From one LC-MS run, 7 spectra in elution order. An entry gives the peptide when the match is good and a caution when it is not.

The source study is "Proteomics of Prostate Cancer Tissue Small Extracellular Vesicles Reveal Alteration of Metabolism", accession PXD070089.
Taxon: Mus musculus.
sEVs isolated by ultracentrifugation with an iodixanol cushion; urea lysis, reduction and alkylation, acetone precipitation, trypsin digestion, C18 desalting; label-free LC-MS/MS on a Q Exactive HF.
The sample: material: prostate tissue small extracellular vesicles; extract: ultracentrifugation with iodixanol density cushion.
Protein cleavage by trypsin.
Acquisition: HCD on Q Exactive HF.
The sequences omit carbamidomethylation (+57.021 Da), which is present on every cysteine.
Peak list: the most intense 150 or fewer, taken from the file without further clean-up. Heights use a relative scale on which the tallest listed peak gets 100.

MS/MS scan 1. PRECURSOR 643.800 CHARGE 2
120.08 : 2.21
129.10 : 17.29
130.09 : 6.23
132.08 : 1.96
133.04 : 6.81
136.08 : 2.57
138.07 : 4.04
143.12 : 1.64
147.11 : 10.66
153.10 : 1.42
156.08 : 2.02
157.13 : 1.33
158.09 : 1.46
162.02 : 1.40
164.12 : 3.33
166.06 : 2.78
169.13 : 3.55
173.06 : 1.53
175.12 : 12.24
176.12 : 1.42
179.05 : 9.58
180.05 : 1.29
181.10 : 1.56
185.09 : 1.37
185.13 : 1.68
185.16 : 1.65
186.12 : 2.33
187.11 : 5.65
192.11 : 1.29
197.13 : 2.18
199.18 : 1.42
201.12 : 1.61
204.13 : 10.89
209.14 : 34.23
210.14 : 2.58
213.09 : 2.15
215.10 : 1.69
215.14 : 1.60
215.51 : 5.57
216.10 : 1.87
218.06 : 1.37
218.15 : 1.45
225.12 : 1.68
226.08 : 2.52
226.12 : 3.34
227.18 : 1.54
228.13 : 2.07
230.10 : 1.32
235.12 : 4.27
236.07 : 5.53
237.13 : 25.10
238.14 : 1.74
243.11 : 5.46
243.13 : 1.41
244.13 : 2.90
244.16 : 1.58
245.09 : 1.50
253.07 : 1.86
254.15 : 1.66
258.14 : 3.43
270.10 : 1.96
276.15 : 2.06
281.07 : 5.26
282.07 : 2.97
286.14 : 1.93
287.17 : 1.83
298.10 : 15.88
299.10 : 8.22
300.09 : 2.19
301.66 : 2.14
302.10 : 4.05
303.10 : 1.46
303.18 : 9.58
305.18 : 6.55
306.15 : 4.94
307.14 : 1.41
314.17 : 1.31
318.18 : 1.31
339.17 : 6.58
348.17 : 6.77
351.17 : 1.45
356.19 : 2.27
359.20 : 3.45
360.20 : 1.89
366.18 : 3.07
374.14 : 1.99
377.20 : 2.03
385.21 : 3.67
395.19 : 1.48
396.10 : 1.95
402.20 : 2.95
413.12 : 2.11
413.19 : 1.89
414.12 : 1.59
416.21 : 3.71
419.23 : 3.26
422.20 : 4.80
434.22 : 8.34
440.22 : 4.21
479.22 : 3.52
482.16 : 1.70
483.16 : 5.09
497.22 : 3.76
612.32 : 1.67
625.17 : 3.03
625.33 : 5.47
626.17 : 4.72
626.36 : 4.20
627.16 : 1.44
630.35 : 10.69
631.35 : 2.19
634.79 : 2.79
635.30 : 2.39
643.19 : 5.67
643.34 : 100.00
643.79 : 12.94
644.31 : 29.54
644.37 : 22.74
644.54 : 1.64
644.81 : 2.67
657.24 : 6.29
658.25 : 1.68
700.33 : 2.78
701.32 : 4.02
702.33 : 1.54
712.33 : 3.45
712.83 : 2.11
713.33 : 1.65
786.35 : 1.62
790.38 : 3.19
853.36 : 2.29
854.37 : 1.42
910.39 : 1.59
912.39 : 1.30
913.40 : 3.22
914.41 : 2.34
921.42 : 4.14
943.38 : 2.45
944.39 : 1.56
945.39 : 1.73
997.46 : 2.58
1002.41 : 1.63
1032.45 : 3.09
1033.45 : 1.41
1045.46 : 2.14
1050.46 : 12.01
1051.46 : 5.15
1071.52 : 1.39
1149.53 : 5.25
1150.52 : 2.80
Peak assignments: 147.11: y1, 276.15: y2, 377.20: y3, 434.22: y4, 630.35: y6, 790.38: y7, 921.42: y8, 1050.46: y9, 1149.53: y10, 237.13: b2, 366.18: b3, 497.22: b4, 657.24: b5, 853.36: b7, 910.39: b8, 129.10: y1-H2O, 130.09: y1-NH3, 258.14: y2-H2O, 416.21: y4-H2O, 612.32: y6-H2O, 1032.45: y9-H2O, 348.17: b3-H2O, 209.14: a2, 634.79: precursor-H2O++, 643.79: precursor++, 254.15: int(PVG), 133.04: immonium C(cam), 210.14: a2 isotope, 238.14: b2 isotope, 631.35: y6 isotope, 854.37: b7 isotope, 1033.45: y9-H2O isotope, 1051.46: y9 isotope, 1150.52: y10 isotope
Call: HVEMCPVGTEK (confidence 99%)
Intensity explained: 31%; Order taken from the database: P6-V7

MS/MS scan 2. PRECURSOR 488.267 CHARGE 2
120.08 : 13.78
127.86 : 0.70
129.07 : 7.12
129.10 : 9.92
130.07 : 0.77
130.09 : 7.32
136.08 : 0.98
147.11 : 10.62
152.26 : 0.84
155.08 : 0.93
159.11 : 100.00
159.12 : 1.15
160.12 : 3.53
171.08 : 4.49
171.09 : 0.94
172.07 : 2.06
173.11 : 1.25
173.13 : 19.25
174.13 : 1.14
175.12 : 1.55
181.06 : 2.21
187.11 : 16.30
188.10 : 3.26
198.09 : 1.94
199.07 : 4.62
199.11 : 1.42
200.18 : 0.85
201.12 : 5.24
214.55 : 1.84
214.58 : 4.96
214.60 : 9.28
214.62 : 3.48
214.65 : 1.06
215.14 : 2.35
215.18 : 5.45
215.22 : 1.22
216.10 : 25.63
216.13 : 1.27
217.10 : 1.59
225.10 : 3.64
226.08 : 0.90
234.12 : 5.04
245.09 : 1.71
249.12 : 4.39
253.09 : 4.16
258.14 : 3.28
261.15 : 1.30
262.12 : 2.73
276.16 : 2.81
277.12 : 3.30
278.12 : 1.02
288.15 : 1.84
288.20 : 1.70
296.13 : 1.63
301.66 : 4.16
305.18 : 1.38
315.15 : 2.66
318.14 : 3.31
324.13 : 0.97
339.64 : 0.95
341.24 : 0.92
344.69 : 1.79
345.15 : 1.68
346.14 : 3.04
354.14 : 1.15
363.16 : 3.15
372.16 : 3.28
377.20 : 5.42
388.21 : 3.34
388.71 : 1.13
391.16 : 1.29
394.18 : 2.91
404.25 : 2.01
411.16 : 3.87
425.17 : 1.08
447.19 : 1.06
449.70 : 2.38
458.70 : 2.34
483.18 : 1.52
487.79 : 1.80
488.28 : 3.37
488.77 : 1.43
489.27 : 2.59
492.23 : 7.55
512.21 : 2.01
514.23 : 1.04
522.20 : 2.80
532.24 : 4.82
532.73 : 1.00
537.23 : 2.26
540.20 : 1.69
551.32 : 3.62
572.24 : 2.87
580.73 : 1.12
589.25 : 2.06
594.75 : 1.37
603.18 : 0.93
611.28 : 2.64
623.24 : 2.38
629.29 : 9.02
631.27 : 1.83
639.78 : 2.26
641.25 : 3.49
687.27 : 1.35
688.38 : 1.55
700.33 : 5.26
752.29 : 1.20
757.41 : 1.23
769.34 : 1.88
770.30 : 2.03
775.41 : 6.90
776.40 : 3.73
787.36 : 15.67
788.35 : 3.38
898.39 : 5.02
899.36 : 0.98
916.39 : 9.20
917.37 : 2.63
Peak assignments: 147.11: y1, 305.18: y3, 404.25: y4, 551.32: y5, 688.38: y6, 344.69: y6++, 775.41: y7, 388.21: y7++, 201.12: b2, 288.15: b3, 129.10: y1-H2O, 130.09: y1-NH3, 173.13: a2, 120.08: immonium F, 174.13: a2 isotope, 388.71: y7++ isotope
Call: TVSHFVGTK (confidence 80%)

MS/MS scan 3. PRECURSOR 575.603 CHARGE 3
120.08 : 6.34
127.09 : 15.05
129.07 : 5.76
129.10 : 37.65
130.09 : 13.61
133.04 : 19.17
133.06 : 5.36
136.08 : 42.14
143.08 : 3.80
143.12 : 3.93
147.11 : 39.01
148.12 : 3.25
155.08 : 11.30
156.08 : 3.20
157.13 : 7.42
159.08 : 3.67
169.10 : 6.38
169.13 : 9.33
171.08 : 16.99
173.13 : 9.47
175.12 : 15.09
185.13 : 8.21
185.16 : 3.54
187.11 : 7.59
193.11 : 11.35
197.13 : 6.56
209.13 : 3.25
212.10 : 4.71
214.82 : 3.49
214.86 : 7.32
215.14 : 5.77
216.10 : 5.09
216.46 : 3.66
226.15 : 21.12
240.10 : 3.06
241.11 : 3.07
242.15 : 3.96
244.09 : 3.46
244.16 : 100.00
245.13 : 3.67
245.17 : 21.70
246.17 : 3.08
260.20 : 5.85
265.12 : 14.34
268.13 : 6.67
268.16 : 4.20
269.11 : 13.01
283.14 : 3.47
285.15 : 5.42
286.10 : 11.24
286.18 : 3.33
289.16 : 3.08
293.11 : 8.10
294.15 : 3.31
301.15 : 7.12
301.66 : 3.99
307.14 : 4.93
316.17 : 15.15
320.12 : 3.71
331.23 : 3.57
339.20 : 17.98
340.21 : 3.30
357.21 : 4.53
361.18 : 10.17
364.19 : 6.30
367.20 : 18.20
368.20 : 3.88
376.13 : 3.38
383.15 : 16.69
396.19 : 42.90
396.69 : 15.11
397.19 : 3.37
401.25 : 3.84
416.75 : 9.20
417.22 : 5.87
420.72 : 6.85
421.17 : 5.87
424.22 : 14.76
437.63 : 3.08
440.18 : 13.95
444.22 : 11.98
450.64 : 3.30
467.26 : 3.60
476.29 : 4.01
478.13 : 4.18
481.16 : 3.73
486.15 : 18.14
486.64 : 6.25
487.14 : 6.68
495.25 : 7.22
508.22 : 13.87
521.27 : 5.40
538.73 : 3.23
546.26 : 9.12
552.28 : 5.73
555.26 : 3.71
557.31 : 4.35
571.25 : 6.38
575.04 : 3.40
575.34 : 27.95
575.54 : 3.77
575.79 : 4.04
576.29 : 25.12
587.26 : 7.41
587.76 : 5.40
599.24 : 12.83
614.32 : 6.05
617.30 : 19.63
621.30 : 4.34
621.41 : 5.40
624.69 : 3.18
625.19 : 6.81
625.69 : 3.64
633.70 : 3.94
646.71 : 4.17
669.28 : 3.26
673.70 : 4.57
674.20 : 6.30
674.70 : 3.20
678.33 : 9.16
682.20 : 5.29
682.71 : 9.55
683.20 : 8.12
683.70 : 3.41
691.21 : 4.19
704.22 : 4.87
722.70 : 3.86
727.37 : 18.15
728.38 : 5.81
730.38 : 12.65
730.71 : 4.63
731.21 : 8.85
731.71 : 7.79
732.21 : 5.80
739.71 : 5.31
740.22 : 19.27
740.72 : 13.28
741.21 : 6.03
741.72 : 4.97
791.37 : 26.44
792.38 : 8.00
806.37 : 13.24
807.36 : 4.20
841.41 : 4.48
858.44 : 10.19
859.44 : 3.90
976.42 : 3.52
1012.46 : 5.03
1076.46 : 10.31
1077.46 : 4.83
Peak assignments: 175.12: y1, 361.18: y3, 508.22: y4, 621.30: y5, 678.33: y6, 791.37: y7, 1076.46: y10, 538.73: y10++, 587.26: y11++, 129.07: b2, 396.19: b5, 495.25: b6, 552.28: b7, 444.22: y4-CH4SO, 614.32: y6-CH4SO, 727.37: y7-CH4SO, 1012.46: y10-CH4SO, 555.26: y11-CH4SO++, 467.26: a6, 397.19: b5 isotope, 587.76: y11++ isotope, 728.38: y7-CH4SO isotope, 792.38: y7 isotope, 1077.46: y10 isotope
Call: GAP[Oxidation]GPVGPP[Oxidation]GDP[Oxidation]GLM[Oxidation]GER (confidence 35%)

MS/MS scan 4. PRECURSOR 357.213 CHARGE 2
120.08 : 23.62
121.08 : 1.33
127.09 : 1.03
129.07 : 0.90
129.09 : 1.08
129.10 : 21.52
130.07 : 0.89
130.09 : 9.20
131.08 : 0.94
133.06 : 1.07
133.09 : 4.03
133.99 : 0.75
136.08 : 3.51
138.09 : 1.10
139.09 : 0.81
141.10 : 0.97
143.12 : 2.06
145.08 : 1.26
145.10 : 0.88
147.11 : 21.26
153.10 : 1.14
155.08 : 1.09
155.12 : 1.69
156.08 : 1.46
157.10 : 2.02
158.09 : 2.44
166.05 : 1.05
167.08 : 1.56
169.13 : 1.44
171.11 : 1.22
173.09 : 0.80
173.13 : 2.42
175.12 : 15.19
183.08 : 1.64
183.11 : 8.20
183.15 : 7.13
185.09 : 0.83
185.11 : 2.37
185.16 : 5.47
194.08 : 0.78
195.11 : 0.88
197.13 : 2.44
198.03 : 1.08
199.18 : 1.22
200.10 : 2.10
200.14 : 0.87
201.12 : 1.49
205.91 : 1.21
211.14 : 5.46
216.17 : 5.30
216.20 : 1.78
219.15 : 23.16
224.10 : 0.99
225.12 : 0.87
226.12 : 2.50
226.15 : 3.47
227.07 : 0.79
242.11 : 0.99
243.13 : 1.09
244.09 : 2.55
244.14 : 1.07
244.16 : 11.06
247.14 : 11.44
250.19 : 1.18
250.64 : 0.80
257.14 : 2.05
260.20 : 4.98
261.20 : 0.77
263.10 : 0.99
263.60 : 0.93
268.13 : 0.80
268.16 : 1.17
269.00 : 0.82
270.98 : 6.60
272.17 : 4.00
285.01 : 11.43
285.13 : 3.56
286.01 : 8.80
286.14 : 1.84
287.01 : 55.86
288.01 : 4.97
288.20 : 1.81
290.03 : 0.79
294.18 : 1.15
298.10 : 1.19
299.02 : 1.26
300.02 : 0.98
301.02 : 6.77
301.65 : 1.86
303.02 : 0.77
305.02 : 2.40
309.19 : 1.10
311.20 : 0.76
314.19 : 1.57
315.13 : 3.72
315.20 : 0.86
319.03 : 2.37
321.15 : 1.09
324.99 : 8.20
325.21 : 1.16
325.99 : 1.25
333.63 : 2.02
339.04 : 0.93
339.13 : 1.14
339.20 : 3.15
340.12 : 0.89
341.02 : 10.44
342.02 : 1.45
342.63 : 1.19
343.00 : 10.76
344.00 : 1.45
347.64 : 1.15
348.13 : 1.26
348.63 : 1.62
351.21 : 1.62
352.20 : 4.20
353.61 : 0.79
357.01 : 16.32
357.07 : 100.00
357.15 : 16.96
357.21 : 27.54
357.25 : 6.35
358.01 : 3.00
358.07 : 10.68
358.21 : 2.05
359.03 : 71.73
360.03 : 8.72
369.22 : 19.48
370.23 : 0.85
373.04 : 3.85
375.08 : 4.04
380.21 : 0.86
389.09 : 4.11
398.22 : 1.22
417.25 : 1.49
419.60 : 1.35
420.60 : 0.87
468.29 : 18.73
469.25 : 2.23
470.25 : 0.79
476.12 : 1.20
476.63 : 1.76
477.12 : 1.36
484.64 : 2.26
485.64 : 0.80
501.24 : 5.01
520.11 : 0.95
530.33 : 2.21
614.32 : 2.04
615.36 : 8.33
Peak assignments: 147.11: y1, 244.16: y2, 315.20: y3, 185.09: b2, 242.11: b3, 398.22: b4, 469.25: b5, 129.10: y1-H2O, 130.09: y1-NH3, 226.15: y2-H2O, 167.08: b2-H2O, 224.10: b3-H2O, 380.21: b4-H2O, 157.10: a2
Call: SPGRAPK via the M+1 peak (confidence 40%)

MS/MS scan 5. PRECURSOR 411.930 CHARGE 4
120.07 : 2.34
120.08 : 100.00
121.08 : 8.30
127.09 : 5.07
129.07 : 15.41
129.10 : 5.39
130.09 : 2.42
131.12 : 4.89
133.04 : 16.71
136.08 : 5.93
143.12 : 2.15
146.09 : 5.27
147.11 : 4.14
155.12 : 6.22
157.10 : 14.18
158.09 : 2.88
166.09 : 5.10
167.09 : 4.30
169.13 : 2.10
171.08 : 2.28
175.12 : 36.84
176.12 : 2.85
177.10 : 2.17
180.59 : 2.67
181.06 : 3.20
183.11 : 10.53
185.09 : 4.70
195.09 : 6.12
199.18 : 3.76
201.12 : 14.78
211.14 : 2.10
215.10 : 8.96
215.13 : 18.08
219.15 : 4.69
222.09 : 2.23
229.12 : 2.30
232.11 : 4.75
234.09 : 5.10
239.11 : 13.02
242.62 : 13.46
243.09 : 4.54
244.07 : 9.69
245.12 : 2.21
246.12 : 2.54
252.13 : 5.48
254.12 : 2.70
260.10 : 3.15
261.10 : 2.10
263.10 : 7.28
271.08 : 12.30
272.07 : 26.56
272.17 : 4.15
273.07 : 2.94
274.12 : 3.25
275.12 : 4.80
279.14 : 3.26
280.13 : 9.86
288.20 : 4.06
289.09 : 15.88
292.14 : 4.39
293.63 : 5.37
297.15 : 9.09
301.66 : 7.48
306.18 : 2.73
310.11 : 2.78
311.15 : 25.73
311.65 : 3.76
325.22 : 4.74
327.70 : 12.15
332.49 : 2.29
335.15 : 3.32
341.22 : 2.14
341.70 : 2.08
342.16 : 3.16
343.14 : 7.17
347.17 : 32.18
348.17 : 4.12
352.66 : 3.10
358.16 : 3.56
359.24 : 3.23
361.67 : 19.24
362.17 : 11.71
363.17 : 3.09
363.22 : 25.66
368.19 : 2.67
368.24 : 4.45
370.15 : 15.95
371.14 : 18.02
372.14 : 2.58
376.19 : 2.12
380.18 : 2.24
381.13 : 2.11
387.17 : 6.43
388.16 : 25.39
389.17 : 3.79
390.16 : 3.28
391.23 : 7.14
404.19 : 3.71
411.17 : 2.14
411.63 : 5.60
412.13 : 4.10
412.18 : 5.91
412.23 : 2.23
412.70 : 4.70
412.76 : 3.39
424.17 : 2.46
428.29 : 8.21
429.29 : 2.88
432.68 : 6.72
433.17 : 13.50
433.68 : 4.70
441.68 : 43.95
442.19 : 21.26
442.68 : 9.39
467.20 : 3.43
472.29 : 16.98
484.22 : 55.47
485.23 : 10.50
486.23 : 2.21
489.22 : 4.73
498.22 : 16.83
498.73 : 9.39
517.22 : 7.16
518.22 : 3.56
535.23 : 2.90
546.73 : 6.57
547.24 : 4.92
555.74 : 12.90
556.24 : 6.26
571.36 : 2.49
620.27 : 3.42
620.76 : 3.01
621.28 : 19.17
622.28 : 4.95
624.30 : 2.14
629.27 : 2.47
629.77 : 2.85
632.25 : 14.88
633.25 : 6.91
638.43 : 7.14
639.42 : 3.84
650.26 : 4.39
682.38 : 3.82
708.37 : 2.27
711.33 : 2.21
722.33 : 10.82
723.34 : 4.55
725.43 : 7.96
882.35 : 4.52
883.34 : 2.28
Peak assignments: 175.12: y1, 347.17: y3, 484.22: y4, 242.62: y4++, 621.28: y5, 311.15: y5++, 722.33: y6, 361.67: y6++, 882.35: y7, 441.68: y7++, 498.22: y8++, 332.49: y8+++, 555.74: y9++, 629.27: y10++, 289.09: b2, 388.16: b3, 535.23: b4, 650.26: b5, 158.09: y1-NH3, 467.20: y4-NH3, 352.66: y6-H2O++, 432.68: y7-H2O++, 433.17: y7-NH3++, 489.22: y8-H2O++, 546.73: y9-H2O++, 620.27: y10-H2O++, 620.76: y10-NH3++, 271.08: b2-H2O, 272.07: b2-NH3, 370.15: b3-H2O, 371.14: b3-NH3, 517.22: b4-H2O, 632.25: b5-H2O, 261.10: a2, 167.09: int(HG-CO), 195.09: int(HG), 201.12: int(DL-CO), 229.12: int(DL), 232.11: int(CV-CO), 239.11: int(TH), 246.12: int(LC-CO), 260.10: int(CV), 263.10: int(FD), 274.12: int(LC), 275.12: int(HH), 310.11: int(HGD), 362.17: int(VFD), 376.19: int(FDL), 120.08: immonium F, 133.04: immonium C(cam), 121.08: immonium F isotope, 176.12: y1 isotope, 273.07: b2-NH3 isotope, 311.65: y5++ isotope, 348.17: y3 isotope, 363.17: int(VFD) isotope, 372.14: b3-NH3 isotope, 389.17: b3 isotope, 433.68: y7-NH3++ isotope, 442.19: y7++ isotope, 442.68: y7++ 2nd isotope, 485.23: y4 isotope, 486.23: y4 2nd isotope, 498.73: y8++ isotope, 518.22: b4-H2O isotope, 547.24: y9-H2O++ isotope, 556.24: y9++ isotope, 622.28: y5 isotope, 629.77: y10++ isotope, 633.25: b5-H2O isotope, 723.34: y6 isotope
Call: QCVFDLCTHHGDR (confidence 99%)
Intensity explained: 66%; Order taken from the database: Q1-C2, G11-D12

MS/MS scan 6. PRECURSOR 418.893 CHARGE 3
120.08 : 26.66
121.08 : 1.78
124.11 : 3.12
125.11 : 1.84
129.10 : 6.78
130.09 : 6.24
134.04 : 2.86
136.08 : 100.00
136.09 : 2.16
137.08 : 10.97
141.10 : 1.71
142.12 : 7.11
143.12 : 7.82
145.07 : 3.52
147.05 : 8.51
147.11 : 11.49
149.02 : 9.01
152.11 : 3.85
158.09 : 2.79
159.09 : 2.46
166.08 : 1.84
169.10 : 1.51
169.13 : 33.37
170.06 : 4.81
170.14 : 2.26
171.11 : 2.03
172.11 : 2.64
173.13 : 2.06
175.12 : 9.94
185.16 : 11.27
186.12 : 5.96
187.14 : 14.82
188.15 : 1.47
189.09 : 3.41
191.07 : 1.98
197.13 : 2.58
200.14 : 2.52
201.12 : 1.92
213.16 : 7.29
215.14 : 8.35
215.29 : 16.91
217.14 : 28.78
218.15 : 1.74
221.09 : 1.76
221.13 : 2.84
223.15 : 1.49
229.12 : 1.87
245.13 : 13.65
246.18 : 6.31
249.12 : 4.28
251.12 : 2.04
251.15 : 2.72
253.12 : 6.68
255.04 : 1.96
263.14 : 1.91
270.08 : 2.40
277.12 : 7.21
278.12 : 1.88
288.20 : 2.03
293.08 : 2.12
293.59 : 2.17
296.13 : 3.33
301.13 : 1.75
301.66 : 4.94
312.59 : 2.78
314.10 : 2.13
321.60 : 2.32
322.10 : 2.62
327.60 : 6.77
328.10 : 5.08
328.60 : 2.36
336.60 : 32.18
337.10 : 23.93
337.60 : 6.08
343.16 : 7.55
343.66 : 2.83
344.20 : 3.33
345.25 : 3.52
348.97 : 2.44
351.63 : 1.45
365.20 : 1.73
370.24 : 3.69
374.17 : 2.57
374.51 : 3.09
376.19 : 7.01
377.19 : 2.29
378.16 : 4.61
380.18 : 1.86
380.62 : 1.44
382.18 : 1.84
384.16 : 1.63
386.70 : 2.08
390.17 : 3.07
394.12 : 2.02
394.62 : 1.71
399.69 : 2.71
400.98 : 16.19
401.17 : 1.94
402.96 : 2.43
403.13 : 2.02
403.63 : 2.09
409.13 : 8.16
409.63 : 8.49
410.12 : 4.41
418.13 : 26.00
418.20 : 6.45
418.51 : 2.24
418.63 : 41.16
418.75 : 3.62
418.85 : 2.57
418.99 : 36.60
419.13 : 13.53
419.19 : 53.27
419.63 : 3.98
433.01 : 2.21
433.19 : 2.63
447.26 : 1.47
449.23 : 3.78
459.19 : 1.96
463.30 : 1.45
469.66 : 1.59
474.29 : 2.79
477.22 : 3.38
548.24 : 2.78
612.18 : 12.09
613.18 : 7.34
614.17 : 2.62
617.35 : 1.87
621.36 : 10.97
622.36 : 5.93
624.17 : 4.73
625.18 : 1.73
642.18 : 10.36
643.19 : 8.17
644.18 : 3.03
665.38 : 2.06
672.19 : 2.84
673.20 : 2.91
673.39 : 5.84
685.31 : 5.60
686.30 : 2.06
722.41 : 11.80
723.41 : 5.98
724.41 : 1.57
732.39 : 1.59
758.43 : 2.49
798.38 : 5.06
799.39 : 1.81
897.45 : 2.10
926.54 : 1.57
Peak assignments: 253.12: y2, 390.17: y3, 548.24: y5, 685.31: y6, 343.16: y6++, 798.38: y7, 399.69: y7++, 897.45: y8, 449.23: y8++, 245.13: b2, 217.14: a2, 278.12: int(HGT-H2O), 296.13: int(HGT), 344.20: int(MLV), 433.19: int(HGTH), 459.19: int(GTHY), 463.30: int(LVLH), 136.08: immonium Y, 137.08: immonium Y isotope, 343.66: y6++ isotope
Call: LMLVLHGTHYA (confidence 80%)

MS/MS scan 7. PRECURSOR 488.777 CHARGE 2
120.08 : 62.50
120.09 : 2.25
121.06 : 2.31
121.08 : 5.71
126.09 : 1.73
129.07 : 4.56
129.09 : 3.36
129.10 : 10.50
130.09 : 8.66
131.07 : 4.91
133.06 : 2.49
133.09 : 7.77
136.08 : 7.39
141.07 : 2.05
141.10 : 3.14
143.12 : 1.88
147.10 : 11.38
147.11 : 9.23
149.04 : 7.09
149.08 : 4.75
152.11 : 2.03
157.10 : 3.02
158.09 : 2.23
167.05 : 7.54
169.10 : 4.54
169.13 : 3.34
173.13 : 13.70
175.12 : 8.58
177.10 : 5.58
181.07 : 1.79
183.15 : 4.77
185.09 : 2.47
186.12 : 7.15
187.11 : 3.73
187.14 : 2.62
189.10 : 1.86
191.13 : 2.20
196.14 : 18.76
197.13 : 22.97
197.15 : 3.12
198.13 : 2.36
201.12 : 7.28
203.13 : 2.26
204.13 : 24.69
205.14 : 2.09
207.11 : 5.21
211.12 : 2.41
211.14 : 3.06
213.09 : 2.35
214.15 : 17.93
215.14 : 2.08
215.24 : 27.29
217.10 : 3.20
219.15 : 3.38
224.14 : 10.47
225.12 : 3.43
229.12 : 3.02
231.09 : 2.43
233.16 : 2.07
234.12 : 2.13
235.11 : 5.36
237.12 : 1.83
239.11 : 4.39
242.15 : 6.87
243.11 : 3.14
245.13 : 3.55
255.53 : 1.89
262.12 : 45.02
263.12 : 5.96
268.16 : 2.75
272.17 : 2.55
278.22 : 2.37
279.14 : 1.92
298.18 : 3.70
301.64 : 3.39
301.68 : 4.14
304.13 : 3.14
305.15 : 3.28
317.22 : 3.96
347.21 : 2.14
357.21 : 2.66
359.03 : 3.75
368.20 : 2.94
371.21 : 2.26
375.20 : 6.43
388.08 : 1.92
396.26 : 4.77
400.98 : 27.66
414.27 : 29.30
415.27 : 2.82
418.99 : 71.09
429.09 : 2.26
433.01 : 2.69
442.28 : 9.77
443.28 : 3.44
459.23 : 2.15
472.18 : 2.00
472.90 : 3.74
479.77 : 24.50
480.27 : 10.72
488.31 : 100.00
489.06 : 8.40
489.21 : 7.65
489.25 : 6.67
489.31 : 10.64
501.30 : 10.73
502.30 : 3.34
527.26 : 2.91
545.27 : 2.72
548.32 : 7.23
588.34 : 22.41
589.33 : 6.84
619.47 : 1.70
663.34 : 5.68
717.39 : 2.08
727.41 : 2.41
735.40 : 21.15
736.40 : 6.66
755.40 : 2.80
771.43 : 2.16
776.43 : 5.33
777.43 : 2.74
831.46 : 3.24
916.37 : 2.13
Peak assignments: 147.11: y1, 204.13: y2, 317.22: y3, 414.27: y4, 501.30: y5, 588.34: y6, 735.40: y7, 368.20: y7++, 242.15: b2, 129.10: y1-H2O, 130.09: y1-NH3, 186.12: y2-H2O, 187.11: y2-NH3, 396.26: y4-H2O, 717.39: y7-H2O, 831.46: y8-NH3, 224.14: b2-H2O, 225.12: b2-NH3, 371.21: b3-H2O, 545.27: b5-H2O, 755.40: b7-H2O, 214.15: a2, 479.77: precursor-H2O++, 268.16: int(PLG), 298.18: int(SPL), 120.08: immonium F, 121.08: immonium F isotope, 205.14: y2 isotope, 415.27: y4 isotope, 480.27: precursor-H2O++ isotope, 502.30: y5 isotope, 589.33: y6 isotope, 736.40: y7 isotope
Call: QLFSSPLGK (confidence 99%)
Intensity explained: 35%; Order taken from the database: Q1-L2